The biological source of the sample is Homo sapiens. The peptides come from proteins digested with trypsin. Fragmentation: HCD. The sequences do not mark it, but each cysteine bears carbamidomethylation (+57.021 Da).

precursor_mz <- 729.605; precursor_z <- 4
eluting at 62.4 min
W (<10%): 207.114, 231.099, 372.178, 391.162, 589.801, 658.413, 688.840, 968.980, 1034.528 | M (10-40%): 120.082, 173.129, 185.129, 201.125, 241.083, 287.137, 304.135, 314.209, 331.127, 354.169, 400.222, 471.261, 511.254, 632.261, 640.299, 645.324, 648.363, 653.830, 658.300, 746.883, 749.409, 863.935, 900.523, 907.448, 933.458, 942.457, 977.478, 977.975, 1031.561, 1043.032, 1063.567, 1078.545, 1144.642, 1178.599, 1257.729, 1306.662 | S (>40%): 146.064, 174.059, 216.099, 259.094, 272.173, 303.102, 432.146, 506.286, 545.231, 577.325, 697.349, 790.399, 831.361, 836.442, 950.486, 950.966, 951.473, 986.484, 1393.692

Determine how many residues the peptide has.
Residue count: 27.

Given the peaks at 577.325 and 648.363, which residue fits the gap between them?
Difference 71.038, in line with alanine (A) (residue mass 71.037).

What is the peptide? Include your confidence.
[Acetyl]-MEELSQALASSFSVSQDLNSTAAPHPR (0.99)

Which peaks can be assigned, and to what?
506.286 y4 | 951.473 y18(2+)+i | 432.146 b3 | 174.059 b1 | 259.094 internal-EE | 697.349 y13(2+) | 303.102 b2 | 146.064 a1 | 790.399 y15(2+) | 986.484 y19(2+) | 950.966 y18(2+) | 272.173 y2 | 831.361 b7 | 950.486 y9 | 577.325 y5 | 545.231 b4 | 216.099 internal-SQ | 1393.692 y13 | 836.442 y8 | 201.125 internal-LS | 287.137 internal-SQA | 648.363 y6 | 863.935 y16(2+) | 120.082 F immonium | 1078.545 y21(2+) | 1043.032 y20(2+) | 907.448 y17(2+) | 749.409 y7 | 746.883 y14(2+) | 1178.599 y11 | 173.129 internal-LS-28 | 1063.567 y10 | 241.083 internal-EE-18 | 331.127 internal-SQD | 977.975 y19-17(2+) | 632.261 b5 | 400.222 internal-LSQA | 1306.662 y12 | 933.458 y9-17 | 645.324 y12-17(2+) | 977.478 y19-18(2+) | 653.830 y12(2+) | 185.129 internal-AL | 942.457 y18-17(2+) | 354.169 internal-EEL-18 | 589.801 y11(2+) | 231.099 internal-EE-28 | 372.178 internal-EEL | 688.840 y13-17(2+)

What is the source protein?
Snurportin-1 (SNUPN, O95149), residues 1 to 27.

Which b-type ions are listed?
b1, b2, b3, b4, b5 and b7.

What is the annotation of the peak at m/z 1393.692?
It is y13 at m/z 1393.692: the last 13 residues (SQDLNSTAAPHPR), charge 1+.

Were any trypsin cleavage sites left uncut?
Missed sites: 0.